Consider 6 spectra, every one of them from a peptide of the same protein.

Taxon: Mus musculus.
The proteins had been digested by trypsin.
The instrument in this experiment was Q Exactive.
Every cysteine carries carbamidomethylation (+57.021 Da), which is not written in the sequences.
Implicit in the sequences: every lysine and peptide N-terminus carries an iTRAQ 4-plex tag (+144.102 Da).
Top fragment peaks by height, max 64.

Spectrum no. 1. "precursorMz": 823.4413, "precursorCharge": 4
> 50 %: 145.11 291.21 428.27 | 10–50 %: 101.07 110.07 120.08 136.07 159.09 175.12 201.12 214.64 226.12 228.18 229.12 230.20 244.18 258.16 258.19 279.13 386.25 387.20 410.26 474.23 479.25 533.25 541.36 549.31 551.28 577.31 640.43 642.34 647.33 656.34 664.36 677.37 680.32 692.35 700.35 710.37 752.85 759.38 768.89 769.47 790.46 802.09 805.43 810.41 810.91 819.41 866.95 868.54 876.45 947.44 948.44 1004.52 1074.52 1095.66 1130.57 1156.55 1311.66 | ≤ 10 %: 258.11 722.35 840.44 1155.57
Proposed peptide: ICDFSNASKPQTIQESTGGIVEVLHK [firm, 99%]
Fragment ions: y1 +K = 291.21 | y2 +H = 428.27 | y2(2+) = 214.64 | y3 +L = 541.36 | y4 +V = 640.43 | y5 +E = 769.47 | y6 +V = 868.54 | y9 +GGI = 1095.66 | b1 +I = 258.19 | b3 +CD = 533.25 | b4 +F = 680.32 | b9 = 1311.66 | b9(2+) = 656.34 | b11(2+) +PQ = 768.89 | b12(2+) +T = 819.41 | b15(2+) +IQE = 1004.52 | b19(2+) = 1155.57 | y2-H2O = 410.26 | b9-H2O(2+) = 647.33 | b12-H2O(2+) = 810.41 | b12-NH3(2+) = 810.91 | b13-H2O(2+) = 866.95 | a1 = 230.20 | int. VE-CO = 201.12 | int. PQ = 226.12 | int. VE = 229.12 | int. QE = 258.11 | immonium Q = 101.07 | immonium H = 110.07 | immonium F = 120.08 | cleaved tag = 145.11

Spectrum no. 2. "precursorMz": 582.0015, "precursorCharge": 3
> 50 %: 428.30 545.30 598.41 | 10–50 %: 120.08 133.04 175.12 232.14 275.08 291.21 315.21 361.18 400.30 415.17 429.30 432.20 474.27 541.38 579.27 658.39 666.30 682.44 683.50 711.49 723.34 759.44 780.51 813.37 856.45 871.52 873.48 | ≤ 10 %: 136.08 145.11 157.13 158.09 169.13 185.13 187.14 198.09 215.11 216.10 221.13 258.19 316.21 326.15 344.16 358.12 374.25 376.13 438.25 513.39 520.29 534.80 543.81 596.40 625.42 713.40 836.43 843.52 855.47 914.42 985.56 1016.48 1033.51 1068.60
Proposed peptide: LGILGLCNTLAIEGR [firm, 99%]
Fragment ions: y1 +R = 175.12 | y2 +G = 232.14 | y3 +E = 361.18 | y4 +I = 474.27 | y5 +A = 545.30 | y6 +L = 658.39 | y7 +T = 759.44 | y8 +N = 873.48 | y9 +C = 1033.51 | b1 +L = 258.19 | b2 +G = 315.21 | b3 +I = 428.30 | b4 +L = 541.38 | b5 +G = 598.41 | b6 +L = 711.49 | b7 +C = 871.52 | b8 +N = 985.56 | y1-NH3 = 158.09 | y2-NH3 = 215.11 | y3-NH3 = 344.16 | y8-H2O = 855.47 | y8-NH3 = 856.45 | y9-NH3 = 1016.48 | b9-H2O = 1068.60 | a3 = 400.30 | a4 = 513.39 | a6 = 683.50 | a7 = 843.52 | int. LA-CO = 157.13 | int. LA = 185.13 | int. NT-H2O = 198.09 | int. NT = 216.10 | int. CN = 275.08 | int. CNT-H2O = 358.12 | int. CNT = 376.13 | immonium C(cam) = 133.04 | cleaved tag = 145.11

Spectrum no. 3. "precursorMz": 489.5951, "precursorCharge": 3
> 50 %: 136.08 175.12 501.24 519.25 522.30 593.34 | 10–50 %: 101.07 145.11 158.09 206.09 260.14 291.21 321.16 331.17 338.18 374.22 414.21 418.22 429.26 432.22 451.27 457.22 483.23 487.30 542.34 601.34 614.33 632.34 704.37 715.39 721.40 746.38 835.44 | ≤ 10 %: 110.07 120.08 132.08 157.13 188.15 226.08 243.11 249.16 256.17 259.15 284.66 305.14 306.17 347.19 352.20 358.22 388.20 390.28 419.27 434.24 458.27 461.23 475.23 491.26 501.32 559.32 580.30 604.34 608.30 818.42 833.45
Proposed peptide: DATSLNQAALYR [firm, 99%]
Fragment ions: y1 +R = 175.12 | y2 +Y = 338.18 | y3 +L = 451.27 | y4 +A = 522.30 | y5 +A = 593.34 | y6 +Q = 721.40 | y7 +N = 835.44 | y7(2+) = 418.22 | b1 +D = 260.14 | b2 +A = 331.17 | b3 +T = 432.22 | b4 +S = 519.25 | b5 +L = 632.34 | b6 +N = 746.38 | y1-NH3 = 158.09 | y2-NH3 = 321.16 | y3-NH3 = 434.24 | y6-NH3 = 704.37 | y7-NH3 = 818.42 | b3-H2O = 414.21 | b4-H2O = 501.24 | b5-H2O = 614.33 | a4 = 491.26 | a5 = 604.34 | int. NQ = 243.11 | int. AAL = 256.17 | immonium Q = 101.07 | immonium Y = 136.08 | cleaved tag = 145.11

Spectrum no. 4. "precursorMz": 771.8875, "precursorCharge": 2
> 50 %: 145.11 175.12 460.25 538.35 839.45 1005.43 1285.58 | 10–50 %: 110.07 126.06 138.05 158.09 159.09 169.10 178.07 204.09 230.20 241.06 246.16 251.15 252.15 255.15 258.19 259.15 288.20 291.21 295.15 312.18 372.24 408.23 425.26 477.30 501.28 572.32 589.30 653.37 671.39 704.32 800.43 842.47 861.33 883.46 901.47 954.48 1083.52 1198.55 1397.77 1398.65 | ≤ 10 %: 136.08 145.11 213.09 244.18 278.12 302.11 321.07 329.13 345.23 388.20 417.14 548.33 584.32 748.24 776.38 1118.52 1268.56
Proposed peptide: ISDEDWDIIHR [firm, 99%]
Fragment ions: y1 +R = 175.12 | y2 +H = 312.18 | y3 +I = 425.26 | y4 +I = 538.35 | y5 +D = 653.37 | y6 +W = 839.45 | y7 +D = 954.48 | y8 +E = 1083.52 | y9 +D = 1198.55 | y10 +S = 1285.58 | b1 +I = 258.19 | b2 +S = 345.23 | b3 +D = 460.25 | b4 +E = 589.30 | b5 +D = 704.32 | b7 +WD = 1005.43 | b8 +I = 1118.52 | y1-NH3 = 158.09 | y2-NH3 = 295.15 | y3-NH3 = 408.23 | y10-NH3 = 1268.56 | a1 = 230.20 | int. IH = 251.15 | int. DW = 302.11 | int. DWD = 417.14 | immonium H = 110.07 | immonium W = 159.09 | cleaved tag = 145.11

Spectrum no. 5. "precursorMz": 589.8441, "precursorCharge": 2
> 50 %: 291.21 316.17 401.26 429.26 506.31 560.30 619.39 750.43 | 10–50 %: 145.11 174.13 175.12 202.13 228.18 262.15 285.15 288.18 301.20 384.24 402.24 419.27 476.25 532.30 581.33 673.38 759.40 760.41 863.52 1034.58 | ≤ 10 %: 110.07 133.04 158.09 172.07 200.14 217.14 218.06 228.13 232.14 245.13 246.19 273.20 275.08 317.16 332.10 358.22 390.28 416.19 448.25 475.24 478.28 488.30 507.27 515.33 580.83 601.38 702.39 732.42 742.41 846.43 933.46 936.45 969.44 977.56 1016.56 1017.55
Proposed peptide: GNIMLSQK [firm, 99%]
Fragment ions: y1 +K = 291.21 | y2 +Q = 419.27 | y3 +S = 506.31 | y4 +L = 619.39 | y5 +M = 750.43 | y6 +I = 863.52 | y7 +N = 977.56 | b1 +G = 202.13 | b2 +N = 316.17 | b3 +I = 429.26 | b4 +M = 560.30 | b5 +L = 673.38 | b6 +S = 760.41 | y1-H2O = 273.20 | y2-NH3 = 402.24 | y3-H2O = 488.30 | y4-H2O = 601.38 | y5-H2O = 732.42 | b6-H2O = 742.41 | a1 = 174.13 | a2 = 288.18 | a3 = 401.26 | a4 = 532.30 | p-NH3(2+) = 581.33 | int. NI-CO = 200.14 | int. IM-CO = 217.14 | int. NI = 228.13 | int. IM = 245.13 | cleaved tag = 145.11

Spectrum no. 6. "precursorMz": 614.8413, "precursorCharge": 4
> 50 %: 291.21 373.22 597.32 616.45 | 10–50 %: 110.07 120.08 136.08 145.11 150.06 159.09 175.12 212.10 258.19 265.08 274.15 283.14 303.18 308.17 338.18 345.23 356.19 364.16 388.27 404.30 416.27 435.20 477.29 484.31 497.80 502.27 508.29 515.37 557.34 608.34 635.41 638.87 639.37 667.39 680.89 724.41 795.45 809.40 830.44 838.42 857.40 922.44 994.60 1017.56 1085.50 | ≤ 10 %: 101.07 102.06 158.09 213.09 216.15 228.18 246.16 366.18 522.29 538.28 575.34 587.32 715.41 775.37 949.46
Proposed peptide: FAKPVYPGQTLQTEMWK [firm, 99%]
Fragment ions: y1 +K = 291.21 | y2 +W = 477.29 | y3 +M = 608.34 | y5 +TE = 838.42 | b3 +FAK = 635.41 | b5(2+) +PV = 416.27 | b6 +Y = 994.60 | b6(2+) = 497.80 | b9(2+) +PGQ = 638.87 | y6-NH3 = 949.46 | int. PGQ = 283.14 | immonium Q = 101.07 | immonium E = 102.06 | immonium F = 120.08 | immonium Y = 136.08 | immonium W = 159.09 | cleaved tag = 145.11 | b9(2+) iso1 = 639.37

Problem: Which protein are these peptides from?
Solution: Peroxisomal multifunctional enzyme type 2 (Hsd17b4, P51660).

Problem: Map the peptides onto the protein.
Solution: ISDEDWDIIHR (111-121), LGILGLCNTLAIEGR (169-183), ICDFSNASKPQTIQESTGGIVEVLHK (276-301), DATSLNQAALYR (494-505), FAKPVYPGQTLQTEMWK (562-578), GNIMLSQK (717-724).

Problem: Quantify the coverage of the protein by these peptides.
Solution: 89 of the 735 residues, or 12%.